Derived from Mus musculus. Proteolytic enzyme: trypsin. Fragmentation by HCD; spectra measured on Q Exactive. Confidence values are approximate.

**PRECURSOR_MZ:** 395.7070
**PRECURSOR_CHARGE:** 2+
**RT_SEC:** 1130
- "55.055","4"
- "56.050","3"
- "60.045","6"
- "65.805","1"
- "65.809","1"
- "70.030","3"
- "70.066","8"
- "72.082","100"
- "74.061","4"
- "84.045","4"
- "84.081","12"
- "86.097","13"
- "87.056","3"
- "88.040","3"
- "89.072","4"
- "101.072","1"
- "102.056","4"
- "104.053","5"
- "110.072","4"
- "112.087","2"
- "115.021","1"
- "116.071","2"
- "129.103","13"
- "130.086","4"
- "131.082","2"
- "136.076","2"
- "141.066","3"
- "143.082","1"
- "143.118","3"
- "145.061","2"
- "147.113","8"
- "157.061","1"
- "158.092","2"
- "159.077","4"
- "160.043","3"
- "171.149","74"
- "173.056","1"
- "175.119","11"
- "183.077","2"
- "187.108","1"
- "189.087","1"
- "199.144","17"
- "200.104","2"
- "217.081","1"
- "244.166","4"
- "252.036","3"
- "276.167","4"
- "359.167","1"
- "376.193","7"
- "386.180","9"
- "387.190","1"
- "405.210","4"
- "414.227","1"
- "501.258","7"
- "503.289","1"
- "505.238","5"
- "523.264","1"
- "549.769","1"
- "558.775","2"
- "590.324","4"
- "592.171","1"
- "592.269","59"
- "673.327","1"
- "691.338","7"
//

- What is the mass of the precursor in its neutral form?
  Result 789.399 Da; calc: (m/z − 1.00728) × 2.

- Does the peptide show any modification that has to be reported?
  Modifications to report: none.

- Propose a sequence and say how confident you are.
  VVSENSR [high, 99%]

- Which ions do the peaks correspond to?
  60.045 is imm. S, 72.082 is imm. V, 84.045 is imm. E-H2O, 87.056 is imm. N, 102.056 is imm. E, 112.087 is imm. R-NH3, 158.092 is y1-NH3, 171.149 is a2, 175.119 is y1, 187.108 is internal VS, 189.087 is internal SE-CO, 199.144 is b2, 217.081 is internal SE, 359.167 is y3-NH3, 376.193 is y3, 387.190 is p-NH3^2, 505.238 is y4, 592.269 is y5, 673.327 is y6-H2O, 691.338 is y6

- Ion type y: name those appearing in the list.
  y1, y3, y4, y5 and y6.

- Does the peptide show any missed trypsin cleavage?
  Missed sites: 0.

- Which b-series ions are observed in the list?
  b2.

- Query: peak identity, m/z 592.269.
  That's y5 at m/z 592.269, in other words the last 5 residues (SENSR), charge 1+.